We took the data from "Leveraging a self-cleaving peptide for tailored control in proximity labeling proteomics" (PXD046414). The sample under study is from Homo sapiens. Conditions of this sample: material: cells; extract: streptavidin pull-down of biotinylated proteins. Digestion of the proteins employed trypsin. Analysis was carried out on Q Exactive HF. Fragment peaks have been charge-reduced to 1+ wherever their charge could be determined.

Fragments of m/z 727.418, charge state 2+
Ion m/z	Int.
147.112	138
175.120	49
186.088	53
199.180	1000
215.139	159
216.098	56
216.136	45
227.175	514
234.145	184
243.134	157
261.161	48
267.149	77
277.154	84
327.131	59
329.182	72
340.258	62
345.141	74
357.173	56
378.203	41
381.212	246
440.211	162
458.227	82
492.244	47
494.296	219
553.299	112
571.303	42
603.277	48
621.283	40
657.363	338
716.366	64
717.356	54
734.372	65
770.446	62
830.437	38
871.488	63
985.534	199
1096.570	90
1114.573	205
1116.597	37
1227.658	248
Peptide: IILENTIYLFSK
Posterior probability: 0.99
Modified residues: none
Elemental formula: C70H112N14O19
Calculated monoisotopic mass: 1452.8228 Da
Bonds covered: 10 of 11
Source protein: Methylcrotonoyl-CoA carboxylase subunit alpha, mitochondrial (MCCC1, Q96RQ3)
Location: 612-623
Taxon: Homo sapiens
Precursor neutral mass: 1452.821 Da
Order not shown by the fragments: none
Ion assignments: 147.11 y1, 199.18 a2, 215.14 TI internal, 216.10 NT internal, 216.14 y2-H2O, 227.18 b2, 234.15 y2, 243.13 LE internal, 261.16 LF internal, 277.15 IY internal, 327.13 ENT-H2O internal, 329.18 NTI internal, 340.26 b3, 345.14 ENT internal, 357.17 LEN internal, 378.20 TIY internal, 381.21 y3, 458.23 LENT internal, 492.24 NTIY internal, 494.30 y4, 657.36 y5, 770.45 y6, 871.49 y7, 985.53 y8, 1096.57 y9-H2O, 1114.57 y9, 1227.66 y10